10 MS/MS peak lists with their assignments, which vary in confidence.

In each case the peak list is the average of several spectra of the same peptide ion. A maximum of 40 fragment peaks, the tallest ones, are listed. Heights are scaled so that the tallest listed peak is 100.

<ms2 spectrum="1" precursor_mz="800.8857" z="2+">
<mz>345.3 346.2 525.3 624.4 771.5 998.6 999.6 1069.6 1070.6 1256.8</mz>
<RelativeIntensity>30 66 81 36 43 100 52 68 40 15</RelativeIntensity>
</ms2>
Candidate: SEEWAGGLFVYQSK
Match confidence: 90%
Calculated monoisotopic mass: 1599.7569 Da
Bonds covered: 6 of 13
Order taken from the database: S1-E3, G6-L8, Y11-K14
Explained peaks: y3-NH3 at 345.3, b3 at 346.2, y4 at 525.3, y5 at 624.4, y6 at 771.5, y9 at 998.6, y9 13C at 999.6, y10 at 1069.6, y10 13C at 1070.6

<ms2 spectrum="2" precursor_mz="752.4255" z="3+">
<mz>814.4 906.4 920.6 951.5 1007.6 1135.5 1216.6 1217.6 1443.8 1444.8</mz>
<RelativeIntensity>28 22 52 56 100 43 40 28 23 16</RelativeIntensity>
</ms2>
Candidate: VAASSLLAVGAVHQHLVANLER
Match confidence: 90%
Calculated monoisotopic mass: 2254.2546 Da
Bonds covered: 6 of 21
Order taken from the database: V1-A3, L6-V9, G10-V12, H13-Q14, L16-R22
Explained peaks: y7 at 814.4, y17++ at 920.6, y8 at 951.5, y19++ at 1007.6, y10 at 1216.6, y10 13C at 1217.6, y13 at 1443.8, y13 13C at 1444.8

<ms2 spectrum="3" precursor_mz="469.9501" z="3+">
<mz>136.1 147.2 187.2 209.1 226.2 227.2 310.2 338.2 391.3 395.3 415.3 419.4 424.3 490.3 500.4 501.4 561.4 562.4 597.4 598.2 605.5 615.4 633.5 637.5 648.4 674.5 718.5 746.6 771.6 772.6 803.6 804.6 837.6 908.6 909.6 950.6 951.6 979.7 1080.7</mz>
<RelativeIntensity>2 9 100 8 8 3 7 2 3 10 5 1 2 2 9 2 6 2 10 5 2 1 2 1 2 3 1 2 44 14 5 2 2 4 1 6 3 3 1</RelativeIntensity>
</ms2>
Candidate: TILTAHPIIGFPK
Match confidence: 99%
Calculated monoisotopic mass: 1406.8286 Da
Bonds covered: 9 of 12
Order taken from the database: T1-I2, I9-G10, F11-P12
Explained peaks: y1 at 147.2, a2 at 187.2, y2-H2O at 226.2, y3 at 391.3, b8-H2O++ at 415.3, y9++ at 490.3, b5 at 500.4, b5 13C at 501.4, y5 at 561.4, y5 13C at 562.4, y11++ at 597.4, b6 at 637.5, y6 at 674.5, y7 at 771.6, y7 13C at 772.6, y8 at 908.6, y8 13C at 909.6, y9 at 979.7, y10 at 1080.7

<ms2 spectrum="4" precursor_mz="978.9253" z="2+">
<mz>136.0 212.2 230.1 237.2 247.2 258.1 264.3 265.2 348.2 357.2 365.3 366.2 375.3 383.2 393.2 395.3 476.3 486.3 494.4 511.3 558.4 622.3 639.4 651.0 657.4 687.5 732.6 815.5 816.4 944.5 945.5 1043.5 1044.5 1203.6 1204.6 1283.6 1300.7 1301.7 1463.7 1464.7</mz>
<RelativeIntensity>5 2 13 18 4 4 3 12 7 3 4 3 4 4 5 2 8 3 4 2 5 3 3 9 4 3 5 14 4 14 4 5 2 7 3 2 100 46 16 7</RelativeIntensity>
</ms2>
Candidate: TYTQYPC[+57.0215]VEGAEYYGR
Match confidence: 99%
Calculated monoisotopic mass: 1955.8360 Da
Bonds covered: 10 of 15
Order taken from the database: T1-Y2, T3-Q4, G10-A11, Y14-R16
Explained peaks: a2 at 237.2, b2-H2O at 247.2, b2 at 265.2, b3-H2O at 348.2, y3 at 395.3, b4-H2O at 476.3, b4 at 494.4, y4 at 558.4, b5-H2O at 639.4, y11++ at 651.0, b5 at 657.4, y5 at 687.5, y12++ at 732.6, y7 at 815.5, y7 13C at 816.4, y8 at 944.5, y8 13C at 945.5, y9 at 1043.5, y9 13C at 1044.5, y10 at 1203.6, y10 13C at 1204.6, y11-NH3 at 1283.6, y11 at 1300.7, y11 13C at 1301.7, y12 at 1463.7, y12 13C at 1464.7

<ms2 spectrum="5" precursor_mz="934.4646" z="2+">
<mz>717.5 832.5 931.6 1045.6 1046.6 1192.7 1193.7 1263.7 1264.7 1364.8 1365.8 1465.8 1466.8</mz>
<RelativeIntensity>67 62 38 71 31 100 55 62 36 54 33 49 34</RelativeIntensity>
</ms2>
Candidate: SALMTTAFNVDSAGDVIR
Match confidence: 90%
Calculated monoisotopic mass: 1866.9146 Da
Bonds covered: 8 of 17
Order taken from the database: S1-M4, S12-R18
Explained peaks: y7 at 717.5, y8 at 832.5, y9 at 931.6, y10 at 1045.6, y10 13C at 1046.6, y11 at 1192.7, y11 13C at 1193.7, y12 at 1263.7, y12 13C at 1264.7, y13 at 1364.8, y13 13C at 1365.8, y14 at 1465.8, y14 13C at 1466.8

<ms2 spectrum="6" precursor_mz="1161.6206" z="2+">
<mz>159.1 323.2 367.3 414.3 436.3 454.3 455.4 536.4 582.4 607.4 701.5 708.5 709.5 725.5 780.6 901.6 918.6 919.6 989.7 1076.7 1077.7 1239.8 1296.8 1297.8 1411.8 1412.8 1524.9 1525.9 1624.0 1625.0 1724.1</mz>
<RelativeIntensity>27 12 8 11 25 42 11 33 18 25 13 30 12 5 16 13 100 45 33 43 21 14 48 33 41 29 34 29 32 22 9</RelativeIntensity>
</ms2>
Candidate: SVATIQVVIDGYSAPLTAGNFAK
Match confidence: 99%
Calculated monoisotopic mass: 2321.2267 Da
Bonds covered: 11 of 22
Order taken from the database: S1-V7, P15-L16, G19-K23
Explained peaks: a2 at 159.1, b5-H2O at 454.3, b5-H2O 13C at 455.4, y5 at 536.4, b6-H2O at 582.4, y6 at 607.4, y7 at 708.5, y7 13C at 709.5, b8-H2O at 780.6, y9-NH3 at 901.6, y9 at 918.6, y9 13C at 919.6, y10 at 989.7, y11 at 1076.7, y11 13C at 1077.7, y12 at 1239.8, y13 at 1296.8, y13 13C at 1297.8, y14 at 1411.8, y14 13C at 1412.8, y15 at 1524.9, y15 13C at 1525.9, y16 at 1624.0, y16 13C at 1625.0

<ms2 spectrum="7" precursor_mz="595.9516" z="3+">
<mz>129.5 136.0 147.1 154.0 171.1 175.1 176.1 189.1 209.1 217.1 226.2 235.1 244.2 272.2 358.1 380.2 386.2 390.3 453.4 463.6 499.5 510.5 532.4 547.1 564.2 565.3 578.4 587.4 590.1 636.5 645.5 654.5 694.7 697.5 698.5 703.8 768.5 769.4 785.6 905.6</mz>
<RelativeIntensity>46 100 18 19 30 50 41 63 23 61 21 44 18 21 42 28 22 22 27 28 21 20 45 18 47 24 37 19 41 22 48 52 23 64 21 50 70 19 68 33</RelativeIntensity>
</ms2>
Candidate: SEYVEN[+0.9840]GTHATPVQPR
Match confidence: 99%
Calculated monoisotopic mass: 1784.8329 Da
Bonds covered: 10 of 15
Order taken from the database: S1-E2, E5-N6, G7-T8, T11-P12, V13-Q14
Explained peaks: imm Y at 136.0, y1 at 175.1, a2 at 189.1, b2 at 217.1, y2 at 272.2, b3 at 380.2, y8++ at 453.4, y4 at 499.5, y10++ at 532.4, y5-H2O at 578.4, y12++ at 654.5, y6 at 697.5, y6 13C at 698.5, y13++ at 703.8, y7 at 768.5, y7 13C at 769.4, y14++ at 785.6, y8 at 905.6

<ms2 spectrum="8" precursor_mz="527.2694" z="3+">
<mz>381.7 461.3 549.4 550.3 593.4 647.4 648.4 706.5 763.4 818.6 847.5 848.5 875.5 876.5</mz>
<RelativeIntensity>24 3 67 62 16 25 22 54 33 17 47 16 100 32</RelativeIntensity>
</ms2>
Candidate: RFDMDPLVGPFGTK
Match confidence: 90%
Calculated monoisotopic mass: 1578.7864 Da
Bonds covered: 3 of 13
Order taken from the database: R1-P6, V8-G9, P10-K14
Explained peaks: b6++ at 381.7, y5 at 549.4, b5-H2O at 647.4, y8 at 818.6, b7 at 875.5, b7 13C at 876.5

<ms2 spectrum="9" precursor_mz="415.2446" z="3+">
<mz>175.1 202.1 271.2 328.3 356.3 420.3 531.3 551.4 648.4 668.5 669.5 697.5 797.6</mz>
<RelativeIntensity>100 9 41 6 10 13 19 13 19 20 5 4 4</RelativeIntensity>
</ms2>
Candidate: RVVEIVEMLR
Match confidence: 60%
Explained peaks: y1 at 175.1, y2-NH3 at 271.2, y4-NH3 at 531.3

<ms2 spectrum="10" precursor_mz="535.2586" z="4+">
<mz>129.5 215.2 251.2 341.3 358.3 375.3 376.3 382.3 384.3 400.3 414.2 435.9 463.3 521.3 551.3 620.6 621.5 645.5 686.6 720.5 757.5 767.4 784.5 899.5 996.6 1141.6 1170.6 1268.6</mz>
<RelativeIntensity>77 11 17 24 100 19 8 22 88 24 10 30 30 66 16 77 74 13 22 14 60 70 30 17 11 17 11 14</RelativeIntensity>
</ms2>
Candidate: TDHHFEMVDGVIHVYPNK
Match confidence: 99%
Calculated monoisotopic mass: 2137.0051 Da
Bonds covered: 8 of 17
Order taken from the database: T1-E6, D9-V11, H13-V14, P16-N17
Explained peaks: y3-NH3 at 341.3, y3 at 358.3, b6-H2O++ or y10-H2O+++ at 375.3, b6++ at 384.3, y11+++ at 414.2, y7++ at 435.9, y4 at 521.3, y5 or y11++ at 620.6, y12++ at 686.6, y6 at 757.5, b6 at 767.4, b17++ at 996.6, y10 at 1141.6, b11 at 1268.6

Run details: Sampled organism(s): Zea mays. MS/MS fragmentation: HCD. MS2 resolution: low (0.5 m/z tolerance).